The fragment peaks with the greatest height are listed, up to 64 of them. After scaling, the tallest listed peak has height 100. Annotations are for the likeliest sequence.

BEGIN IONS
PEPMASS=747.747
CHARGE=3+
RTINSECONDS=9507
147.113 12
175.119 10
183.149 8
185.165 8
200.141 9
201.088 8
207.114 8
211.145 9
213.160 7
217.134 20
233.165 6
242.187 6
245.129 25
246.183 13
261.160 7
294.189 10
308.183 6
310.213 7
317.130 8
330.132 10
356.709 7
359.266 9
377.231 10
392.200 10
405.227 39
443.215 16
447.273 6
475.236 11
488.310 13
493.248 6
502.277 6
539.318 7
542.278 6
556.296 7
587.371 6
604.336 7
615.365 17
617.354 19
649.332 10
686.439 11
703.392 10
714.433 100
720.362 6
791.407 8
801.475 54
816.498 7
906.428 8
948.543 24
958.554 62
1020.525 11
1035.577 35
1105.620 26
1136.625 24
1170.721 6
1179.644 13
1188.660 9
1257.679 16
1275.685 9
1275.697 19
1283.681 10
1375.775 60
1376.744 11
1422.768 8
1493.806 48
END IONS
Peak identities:
  714.433 b_7
  958.554 b_9
  801.475 y_7
  405.227 b_4
  1035.577 y_9
  1105.620 b_10
  245.129 internal PF
  948.543 y_8
  1136.625 y_10
  217.134 internal PF-CO
  617.354 y_5
  615.365 b_6
  443.215 internal IAEE
  246.183 y_2
  488.310 y_4
  147.113 y_1
  686.439 a_7
  330.132 internal AEE
  392.200 internal PFF
  377.231 a_4
  1283.681 y_11
  1188.660 b_11-H2O
  1275.685 b_12-H2O
  211.145 internal PL
  359.266 y_3
  183.149 internal PL-CO
  1422.768 b_13-H2O
  185.165 internal LV-CO
  201.088 internal AE
  213.160 internal LV
  310.213 internal PLV
  261.160 internal FI
  308.183 b_6²⁺
  502.277 b_5
  587.371 a_6
  447.273 internal HPLV
  493.248 internal PFFT
  233.165 internal FI-CO
Sequence: PGLHPLVPFFTSFIAEEIVK (high, 99%)
Matched intensity: 68%; Cleavages seen: 14 of 19; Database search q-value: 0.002; Precursor neutral mass: 2240.219 Da; Termini: one end was not made by the enzyme

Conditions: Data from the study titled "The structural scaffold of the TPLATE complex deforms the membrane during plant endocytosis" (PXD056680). Material from Arabidopsis thaliana was analysed. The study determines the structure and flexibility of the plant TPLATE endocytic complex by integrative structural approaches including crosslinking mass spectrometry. Digestion was done with trypsin. Peptide fragmentation: HCD.